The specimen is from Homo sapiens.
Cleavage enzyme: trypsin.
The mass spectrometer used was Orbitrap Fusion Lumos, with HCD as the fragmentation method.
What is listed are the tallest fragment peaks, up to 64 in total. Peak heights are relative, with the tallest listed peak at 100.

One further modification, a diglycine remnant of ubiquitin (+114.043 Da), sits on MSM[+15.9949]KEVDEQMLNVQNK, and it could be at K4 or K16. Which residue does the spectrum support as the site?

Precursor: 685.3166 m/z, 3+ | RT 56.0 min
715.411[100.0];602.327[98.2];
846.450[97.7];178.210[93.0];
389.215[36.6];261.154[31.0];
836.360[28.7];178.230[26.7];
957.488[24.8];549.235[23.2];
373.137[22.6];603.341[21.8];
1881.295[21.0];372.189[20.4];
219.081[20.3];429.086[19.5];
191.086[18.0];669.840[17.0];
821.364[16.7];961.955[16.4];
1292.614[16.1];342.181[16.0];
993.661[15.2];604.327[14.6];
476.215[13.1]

Result: site K4, MSM[+15.9949]K[+114.0429]EVDEQMLNVQNK. Looking at y3 at 389.215, y6 at 715.411 and y7 at 846.450, the match is with K4, not with K16.

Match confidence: very likely
Other contenders: M[+15.9949]SMK[+114.0429]EVDEQMLNVQNK [long shot]
Interpreted peaks (first sequence): 191.09 a2, 219.08 b2, 261.15 y2, 342.18 int NVQ, 372.19 y3-17, 373.14 int DEQ, 389.22 y3, 602.33 y5, 715.41 y6, 836.36 b6, 846.45 y7, 957.49 y8-17, 961.96 y15(2+)